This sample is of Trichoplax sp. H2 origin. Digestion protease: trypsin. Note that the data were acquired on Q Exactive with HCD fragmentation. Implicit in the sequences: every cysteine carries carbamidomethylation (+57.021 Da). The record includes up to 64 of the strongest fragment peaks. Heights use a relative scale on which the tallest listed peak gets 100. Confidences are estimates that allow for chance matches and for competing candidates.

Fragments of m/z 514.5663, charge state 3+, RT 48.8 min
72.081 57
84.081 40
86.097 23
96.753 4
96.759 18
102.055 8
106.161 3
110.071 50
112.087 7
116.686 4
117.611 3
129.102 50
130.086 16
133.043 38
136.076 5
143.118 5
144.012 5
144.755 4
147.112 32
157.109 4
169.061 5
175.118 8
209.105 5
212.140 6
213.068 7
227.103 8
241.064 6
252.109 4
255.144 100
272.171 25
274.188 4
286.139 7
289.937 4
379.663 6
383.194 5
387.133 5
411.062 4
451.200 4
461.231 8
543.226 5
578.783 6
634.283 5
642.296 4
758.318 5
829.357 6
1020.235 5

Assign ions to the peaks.
m/z 72.08: imm. V
m/z 84.08: imm. K-NH3
m/z 102.06: imm. E
m/z 110.07: imm. H
m/z 129.10: y1-H2O
m/z 130.09: y1-NH3
m/z 133.04: a1
m/z 147.11: y1
m/z 286.14: int EGV
m/z 379.66: y6(2+)
m/z 383.19: int PEGV
m/z 387.13: b3
m/z 461.23: y4
m/z 543.23: b5
m/z 634.28: y12-NH3(2+)
m/z 642.30: b6
m/z 758.32: y6
m/z 829.36: y7

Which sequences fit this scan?
CPEGVVAACHNAEK
Probability correct: 99%
Next best: none in contention

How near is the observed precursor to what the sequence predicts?
Since the calculated m/z is 514.5660, the error works out to +0.5 ppm.

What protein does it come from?
Fatty acid synthase (TRIADDRAFT_34034, B3SDM5, Trichoplax adhaerens), residues 643 to 656.

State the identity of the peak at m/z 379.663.
You are looking at y6(2+) at m/z 379.663, which corresponds to the last 6 residues (CHNAEK), charge 2+.

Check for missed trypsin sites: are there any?
No missed cleavages.